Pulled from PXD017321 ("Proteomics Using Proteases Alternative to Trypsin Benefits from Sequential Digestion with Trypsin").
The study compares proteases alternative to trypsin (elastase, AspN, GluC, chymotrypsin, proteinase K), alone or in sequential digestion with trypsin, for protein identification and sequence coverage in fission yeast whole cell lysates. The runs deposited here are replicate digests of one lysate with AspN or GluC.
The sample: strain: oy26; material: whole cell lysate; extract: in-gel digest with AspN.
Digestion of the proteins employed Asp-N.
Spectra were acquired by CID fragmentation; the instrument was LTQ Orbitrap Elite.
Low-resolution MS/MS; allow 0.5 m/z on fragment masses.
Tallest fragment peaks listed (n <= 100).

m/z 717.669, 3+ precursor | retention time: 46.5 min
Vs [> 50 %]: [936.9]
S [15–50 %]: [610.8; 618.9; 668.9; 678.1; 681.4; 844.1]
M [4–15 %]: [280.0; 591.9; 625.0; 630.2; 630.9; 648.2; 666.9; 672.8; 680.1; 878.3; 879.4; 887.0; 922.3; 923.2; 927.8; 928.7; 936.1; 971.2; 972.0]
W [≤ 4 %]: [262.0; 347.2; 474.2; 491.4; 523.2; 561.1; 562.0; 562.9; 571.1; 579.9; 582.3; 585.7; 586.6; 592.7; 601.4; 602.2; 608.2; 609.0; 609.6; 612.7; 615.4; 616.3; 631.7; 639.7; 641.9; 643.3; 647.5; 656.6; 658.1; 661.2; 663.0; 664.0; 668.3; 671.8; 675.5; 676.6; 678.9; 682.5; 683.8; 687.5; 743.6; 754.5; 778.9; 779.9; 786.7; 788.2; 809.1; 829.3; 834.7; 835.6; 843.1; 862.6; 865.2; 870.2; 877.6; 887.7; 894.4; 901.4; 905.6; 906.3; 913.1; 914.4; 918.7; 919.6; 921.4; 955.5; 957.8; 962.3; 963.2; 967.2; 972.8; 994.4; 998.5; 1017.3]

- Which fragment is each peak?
  y2	280.0
y11²⁺	618.9
y12²⁺	675.5
b14²⁺	778.9
b16²⁺	887.0
b17²⁺	936.9
b18³⁺	678.1
y2-H2O	262.0
y6-H2O	648.2
b16-H2O²⁺ or b16-NH3²⁺	878.3
b17-H2O²⁺ or b17-NH3²⁺	927.8

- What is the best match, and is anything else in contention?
  DMARKEAIENGNRAESVC(+57.02)T (confidence 99%)

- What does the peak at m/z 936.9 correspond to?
  m/z 936.9 is labelled b17²⁺, which refers to the first 17 residues (DMARKEAIENGNRAESV), charge 2+.